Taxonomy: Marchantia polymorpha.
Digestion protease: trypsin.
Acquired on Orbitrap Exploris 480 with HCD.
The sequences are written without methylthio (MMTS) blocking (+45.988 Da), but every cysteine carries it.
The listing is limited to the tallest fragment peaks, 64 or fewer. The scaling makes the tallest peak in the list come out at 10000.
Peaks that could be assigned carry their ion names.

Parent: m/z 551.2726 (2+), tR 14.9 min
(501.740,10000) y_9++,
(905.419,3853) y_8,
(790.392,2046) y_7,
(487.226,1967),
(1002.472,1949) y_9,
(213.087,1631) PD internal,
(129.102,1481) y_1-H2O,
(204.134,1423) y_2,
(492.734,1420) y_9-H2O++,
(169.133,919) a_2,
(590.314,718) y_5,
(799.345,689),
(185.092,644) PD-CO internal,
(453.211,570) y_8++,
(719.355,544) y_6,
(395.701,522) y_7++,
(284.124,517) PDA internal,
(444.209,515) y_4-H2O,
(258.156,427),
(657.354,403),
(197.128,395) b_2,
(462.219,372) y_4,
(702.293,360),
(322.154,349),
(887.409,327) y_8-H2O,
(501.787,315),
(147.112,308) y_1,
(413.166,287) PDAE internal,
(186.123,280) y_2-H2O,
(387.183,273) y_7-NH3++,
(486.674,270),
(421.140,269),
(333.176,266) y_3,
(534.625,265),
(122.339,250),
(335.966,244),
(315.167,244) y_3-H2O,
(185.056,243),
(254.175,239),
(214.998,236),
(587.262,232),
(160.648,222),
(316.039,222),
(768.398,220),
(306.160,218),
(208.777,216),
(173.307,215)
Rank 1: VPDAEKEEGK - confident, 99%
Mods: none; Formula: C46H76N12O19; Calculated monoisotopic mass: 1100.5350 Da; Share of listed intensity explained: 80%; Cleavages seen: 9 of 9; From protein: Protein TIC 100 (AXG93_4273s1270, A0A176VGH9); Measured neutral mass: 1100.531 Da; Residues the ladder does not order: none